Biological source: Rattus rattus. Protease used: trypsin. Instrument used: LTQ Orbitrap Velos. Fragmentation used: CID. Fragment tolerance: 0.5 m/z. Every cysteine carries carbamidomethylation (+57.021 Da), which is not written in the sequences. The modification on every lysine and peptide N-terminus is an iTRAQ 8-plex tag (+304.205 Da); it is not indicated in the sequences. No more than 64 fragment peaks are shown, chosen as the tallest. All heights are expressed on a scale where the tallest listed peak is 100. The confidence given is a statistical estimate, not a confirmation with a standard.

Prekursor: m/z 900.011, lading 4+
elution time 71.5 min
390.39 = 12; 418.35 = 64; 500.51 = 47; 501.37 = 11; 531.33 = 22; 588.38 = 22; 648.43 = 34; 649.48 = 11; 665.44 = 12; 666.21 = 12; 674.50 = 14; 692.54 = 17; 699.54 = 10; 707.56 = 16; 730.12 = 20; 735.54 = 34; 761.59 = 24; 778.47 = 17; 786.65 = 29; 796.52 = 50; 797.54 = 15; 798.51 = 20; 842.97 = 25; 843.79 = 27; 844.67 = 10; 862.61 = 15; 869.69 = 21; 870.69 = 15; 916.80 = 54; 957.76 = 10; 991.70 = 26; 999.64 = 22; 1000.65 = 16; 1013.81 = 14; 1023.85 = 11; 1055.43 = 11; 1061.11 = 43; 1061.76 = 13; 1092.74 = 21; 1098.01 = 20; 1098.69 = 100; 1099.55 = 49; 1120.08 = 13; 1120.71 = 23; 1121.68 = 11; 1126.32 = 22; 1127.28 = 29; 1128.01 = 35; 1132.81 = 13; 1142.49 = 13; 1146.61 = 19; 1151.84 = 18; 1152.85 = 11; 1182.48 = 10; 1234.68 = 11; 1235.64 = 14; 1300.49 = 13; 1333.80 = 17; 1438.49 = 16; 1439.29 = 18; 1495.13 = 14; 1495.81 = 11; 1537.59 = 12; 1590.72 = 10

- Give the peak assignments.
  390.39,a1
418.35,b1
500.51,y9++
531.33,y4
648.43,b3
649.48,b3 isotope
665.44,y12++
730.12,y13++
761.59,b4
786.65,y14++
798.51,y7-NH3
842.97,y15++
862.61,b5
869.69,y20+++ or y8-NH3
916.80,y16++
991.70,b6
999.64,y9
1000.65,y9 isotope
1013.81,b12++
1120.71,b7
1121.68,b7 isotope
1132.81,y17++
1182.48,y18++
1234.68,b8
1333.80,b9
1590.72,y25++

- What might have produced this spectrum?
  ITELTEENVKFIIENTDLAVANSIRR (0.99)

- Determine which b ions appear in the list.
  b1, b3, b4, b5, b6, b7, b8, b9 and b12.

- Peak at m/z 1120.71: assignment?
  For m/z 1120.71, the assignment is b7: the first 7 residues (ITELTEE), charge 1+.